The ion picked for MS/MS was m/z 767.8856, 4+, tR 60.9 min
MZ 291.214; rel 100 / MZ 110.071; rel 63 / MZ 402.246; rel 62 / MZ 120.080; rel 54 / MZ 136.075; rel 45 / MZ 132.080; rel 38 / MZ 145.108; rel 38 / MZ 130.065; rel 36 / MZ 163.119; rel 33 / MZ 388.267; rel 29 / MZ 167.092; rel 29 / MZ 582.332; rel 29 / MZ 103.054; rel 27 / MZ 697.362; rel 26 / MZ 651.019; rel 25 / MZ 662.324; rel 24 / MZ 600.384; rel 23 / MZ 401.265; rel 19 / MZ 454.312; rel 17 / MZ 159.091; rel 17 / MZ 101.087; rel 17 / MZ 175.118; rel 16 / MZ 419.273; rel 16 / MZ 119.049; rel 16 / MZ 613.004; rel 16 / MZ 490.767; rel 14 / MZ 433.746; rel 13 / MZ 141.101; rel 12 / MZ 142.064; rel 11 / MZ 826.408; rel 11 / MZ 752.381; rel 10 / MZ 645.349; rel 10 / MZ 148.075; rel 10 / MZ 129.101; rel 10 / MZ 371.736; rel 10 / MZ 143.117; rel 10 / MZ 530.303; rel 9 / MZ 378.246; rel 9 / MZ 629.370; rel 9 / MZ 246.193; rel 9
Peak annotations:
| m/z | ion |
|---|---|
| 291.214 | y1 |
| 419.273 | y2 |
| 582.332 | y3 |
| 697.362 | y4 |
| 826.408 | y5 |
| 600.384 | b4 |
| 433.746 | b6++ |
| 490.767 | b7++ |
| 613.004 | b13+++ |
| 651.019 | b14+++ |
| 401.265 | y2-H2O |
| 402.246 | y2-NH3 |
| 454.312 | b3-H2O |
| 629.370 | int ENIK[iTRAQ4plex] |
| 110.071 | imm(H) |
| 136.075 | imm(Y) |
| 145.108 | whole tag |
Putative peptide: [iTRAQ4plex]-LLTQHENIK[iTRAQ4plex]NEIDNYEEDYQK[iTRAQ4plex]
Reliability: fairly confident
Modifications: an iTRAQ 4-plex tag on the N-terminus, an iTRAQ 4-plex tag on K9 and an iTRAQ 4-plex tag on K21
Elemental formula: C126[13C]9H210N33[15N]3O45
Precursor error: -10.8 ppm
Share of listed intensity explained: 54%
Backbone bonds with an ion: 10 of 20
Taxon: Homo sapiens
Order taken from the database: L1-Q4, H5-E6, I8-D13, Y15-E16

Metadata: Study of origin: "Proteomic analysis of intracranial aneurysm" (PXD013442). Derived from Homo sapiens. Conditions of this sample: material: brain vessel tissue; groups in itraq mix: control and three intracranial aneurysm subgroups (pooled). Proteins were cut into peptides with trypsin. Precursors were fragmented using HCD; instrument: LTQ Orbitrap.